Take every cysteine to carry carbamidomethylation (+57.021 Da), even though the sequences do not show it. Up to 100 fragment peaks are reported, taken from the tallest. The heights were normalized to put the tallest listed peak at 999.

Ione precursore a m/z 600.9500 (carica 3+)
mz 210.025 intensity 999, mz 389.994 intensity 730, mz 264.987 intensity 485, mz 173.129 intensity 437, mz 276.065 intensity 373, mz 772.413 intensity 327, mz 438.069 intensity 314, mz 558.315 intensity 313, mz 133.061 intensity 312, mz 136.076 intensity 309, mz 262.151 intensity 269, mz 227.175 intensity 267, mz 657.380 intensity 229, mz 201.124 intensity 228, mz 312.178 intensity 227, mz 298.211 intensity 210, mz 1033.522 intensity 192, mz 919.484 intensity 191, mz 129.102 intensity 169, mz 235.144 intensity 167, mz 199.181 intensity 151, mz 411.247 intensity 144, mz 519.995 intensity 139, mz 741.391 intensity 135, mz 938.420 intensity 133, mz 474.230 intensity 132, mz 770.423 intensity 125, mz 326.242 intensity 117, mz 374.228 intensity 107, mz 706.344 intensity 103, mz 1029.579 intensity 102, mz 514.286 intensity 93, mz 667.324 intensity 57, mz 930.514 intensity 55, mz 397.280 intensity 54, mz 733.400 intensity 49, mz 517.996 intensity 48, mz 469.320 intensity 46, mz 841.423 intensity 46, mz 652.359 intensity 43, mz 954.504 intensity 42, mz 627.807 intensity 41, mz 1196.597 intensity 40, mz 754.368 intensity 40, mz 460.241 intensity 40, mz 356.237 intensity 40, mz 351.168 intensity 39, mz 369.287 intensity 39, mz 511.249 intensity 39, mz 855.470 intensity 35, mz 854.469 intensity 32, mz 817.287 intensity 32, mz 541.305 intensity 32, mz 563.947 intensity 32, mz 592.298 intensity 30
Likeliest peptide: DCLGTGYNFDVFVHR isolated at M+1 - very likely, 90%
Modifications: only the fixed ones
Formula: C80H114N22O24S
Monoisotopic mass: 1798.8097 Da
Explained intensity: 28%
Order not fixed by the main ion series: D1-C2, G4-G6, H14-R15
Annotation: 136.076 [imm. Y], 276.065 [b2], 312.178 [y2], 411.247 [y3], 460.241 [y7++], 558.315 [y4], 657.380 [y5], 706.344 [y12++], 754.368 [y13-NH3++], 772.413 [y6], 919.484 [y7], 1033.522 [y8], 1196.597 [y9]

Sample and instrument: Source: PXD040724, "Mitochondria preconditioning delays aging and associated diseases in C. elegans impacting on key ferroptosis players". Organism: Caenorhabditis elegans. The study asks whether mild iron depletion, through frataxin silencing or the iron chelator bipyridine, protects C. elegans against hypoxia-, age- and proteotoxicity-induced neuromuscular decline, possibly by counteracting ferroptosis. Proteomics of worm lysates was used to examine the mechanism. Sample details: material: whole worms; extract: tryptic digest of worm lysate. The proteins were cleaved with trypsin. Measurements were performed with Q Exactive as the instrument.